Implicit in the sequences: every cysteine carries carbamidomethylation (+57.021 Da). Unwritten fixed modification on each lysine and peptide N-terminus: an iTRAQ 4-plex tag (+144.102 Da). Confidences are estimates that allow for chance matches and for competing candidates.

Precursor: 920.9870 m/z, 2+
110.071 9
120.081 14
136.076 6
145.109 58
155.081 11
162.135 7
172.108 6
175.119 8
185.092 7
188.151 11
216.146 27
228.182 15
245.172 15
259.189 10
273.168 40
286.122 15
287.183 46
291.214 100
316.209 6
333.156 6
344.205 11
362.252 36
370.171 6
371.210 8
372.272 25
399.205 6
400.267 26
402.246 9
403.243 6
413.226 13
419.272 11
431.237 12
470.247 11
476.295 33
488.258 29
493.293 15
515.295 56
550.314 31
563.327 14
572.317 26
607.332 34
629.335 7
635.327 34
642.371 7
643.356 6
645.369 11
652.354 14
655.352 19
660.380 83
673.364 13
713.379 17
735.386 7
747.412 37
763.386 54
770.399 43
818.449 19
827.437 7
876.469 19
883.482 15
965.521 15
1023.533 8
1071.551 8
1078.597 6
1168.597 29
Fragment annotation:
y_1: 291.214
cleaved tag: 145.109
b_4: 515.295
b_2: 287.183
y_6: 770.399
y_2: 362.252
y_11++: 635.327
y_4: 550.314
y_10: 1168.597
b_1: 216.146
b_5: 572.317
b_3: 400.267
a_3: 372.272
b_6-H2O: 655.352
y_5: 713.379
y_3: 493.293
int(PGM): 286.122
y_7: 883.482
b_6: 673.364
a_1: 188.151
int(PG): 155.081
a_6: 645.369
a_2: 259.189
b_8: 827.437
imm. Y: 136.076
int(PGMI): 399.205
Candidate sequences:
1. AALDGTPGMIGYGMAK (prob. 90%)
Chemical formula: C75[13C]6H133N19[15N]2O23S2; Calculated monoisotopic mass: 1839.9467 Da; Bond coverage: 14 of 15; Protein: Dihydropteridine reductase (Qdpr, Q8BVI4); Neutral mass: 1839.959 Da; Order not shown by the fragments: P7-G8
Another precursor seems to contribute: QASGFQLFASPSGQK, charge 2, m/z 920.99; its peaks: b_2 344.205, y_2 419.272, b_3 431.237, y_3 476.295, b_4 488.258, y_4 563.327, y_5 660.380, y_6 747.412, b_6 763.386, y_7 818.449, b_7 876.469, y_8 965.521, b_8 1023.533, y_9 1078.597

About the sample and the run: Material from Mus musculus was analysed. Sample conditions: material: sperm; itraq mix: Cmtm4 knockout and wild type. Cleaved with trypsin. These spectra were measured on Q Exactive.